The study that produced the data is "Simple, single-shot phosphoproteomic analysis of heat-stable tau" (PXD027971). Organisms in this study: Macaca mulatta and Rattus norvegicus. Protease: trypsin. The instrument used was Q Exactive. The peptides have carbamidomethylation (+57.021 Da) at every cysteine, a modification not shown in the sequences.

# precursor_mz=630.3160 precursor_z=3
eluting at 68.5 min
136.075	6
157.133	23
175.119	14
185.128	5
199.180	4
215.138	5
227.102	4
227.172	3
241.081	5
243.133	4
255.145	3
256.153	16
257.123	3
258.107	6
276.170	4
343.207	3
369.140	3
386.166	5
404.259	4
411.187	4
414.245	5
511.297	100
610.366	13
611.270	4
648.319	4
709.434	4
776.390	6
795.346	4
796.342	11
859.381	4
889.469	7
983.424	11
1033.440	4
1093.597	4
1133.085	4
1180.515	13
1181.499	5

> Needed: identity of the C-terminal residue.
Arginine, R.

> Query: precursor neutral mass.
1887.926 Da, found by subtracting 1.00728 from the m/z and multiplying the difference by 3.

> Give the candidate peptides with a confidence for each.
AGQEPSPEPGTEVVPAAPR (very strong)

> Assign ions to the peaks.
y1 at 175.119, internal EP at 227.102, y2-NH3 at 255.145, y5++ at 256.153, b3 at 257.123, internal QE at 258.107, y3 at 343.207, b4-NH3 at 369.140, b4 at 386.166, internal EPSP at 411.187, y4 at 414.245, y5 at 511.297, y6 at 610.366, internal PEPGTE at 611.270, y7 at 709.434, b8 at 796.342, y11 at 1093.597, b12 at 1180.515